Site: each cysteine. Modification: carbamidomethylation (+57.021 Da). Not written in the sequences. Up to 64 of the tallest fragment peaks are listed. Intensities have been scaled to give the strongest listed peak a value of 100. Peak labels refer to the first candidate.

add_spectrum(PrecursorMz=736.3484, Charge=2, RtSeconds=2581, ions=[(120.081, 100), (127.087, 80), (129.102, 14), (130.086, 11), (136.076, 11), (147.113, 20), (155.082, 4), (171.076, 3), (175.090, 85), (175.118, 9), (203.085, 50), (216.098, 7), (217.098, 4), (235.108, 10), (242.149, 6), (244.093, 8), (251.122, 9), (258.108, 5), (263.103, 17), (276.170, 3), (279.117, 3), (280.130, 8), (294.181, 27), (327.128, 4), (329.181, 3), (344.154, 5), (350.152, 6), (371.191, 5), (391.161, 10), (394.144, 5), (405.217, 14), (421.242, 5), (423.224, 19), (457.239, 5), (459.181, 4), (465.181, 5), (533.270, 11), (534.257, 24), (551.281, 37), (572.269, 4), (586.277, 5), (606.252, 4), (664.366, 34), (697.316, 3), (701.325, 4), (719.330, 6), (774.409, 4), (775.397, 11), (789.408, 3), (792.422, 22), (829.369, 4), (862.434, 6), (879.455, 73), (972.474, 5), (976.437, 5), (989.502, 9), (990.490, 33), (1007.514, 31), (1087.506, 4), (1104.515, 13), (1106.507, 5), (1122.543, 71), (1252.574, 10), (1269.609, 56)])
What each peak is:
147.113  y1 +K
294.181  y2 +F
423.224  y3 +E
551.281  y4 +Q
664.366  y5 +I
792.422  y6 +Q
879.455  y7 +S
1007.514  y8 +Q
1122.543  y9 +D
1269.609  y10 +F
203.085  b2 +AM
350.152  b3 +F
465.181  b4 +D
129.102  y1-H2O
130.086  y1-NH3
276.170  y2-H2O
405.217  y3-H2O
533.270  y4-H2O
534.257  y4-NH3
774.409  y6-H2O
775.397  y6-NH3
862.434  y7-NH3
989.502  y8-H2O
990.490  y8-NH3
1252.574  y10-NH3
175.090  a2
216.098  int(QS)
235.108  int(FD-CO)
242.149  int(QI)
244.093  int(DQ)
251.122  int(MF-CO)
258.108  int(QE)
263.103  int(FD)
279.117  int(MF)
329.181  int(SQI)
344.154  int(QSQ)
371.191  int(IQE)
391.161  int(FDQ)
394.144  int(MFD)
457.239  int(QSQI)
459.181  int(DQSQ)
120.081  F immonium
Top hit: AMFDQSQIQEFK
How sure: very high
PTMs: none | Formula: C65H98N16O21S | Calculated monoisotopic mass: 1470.6813 Da | Share of listed intensity explained: 82% | Bond coverage: 10 of 11 | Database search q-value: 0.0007 | Neutral mass: 1470.682 Da | Stretches of unproven order: A1-M2

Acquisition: The sample under study is from Homo sapiens. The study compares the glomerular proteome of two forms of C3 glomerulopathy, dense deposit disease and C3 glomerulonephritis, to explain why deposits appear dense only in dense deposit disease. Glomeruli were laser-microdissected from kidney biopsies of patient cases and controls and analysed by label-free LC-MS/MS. Recorded for this sample: material: laser-microdissected glomeruli (FFPE kidney biopsy). Digestion of the proteins employed trypsin.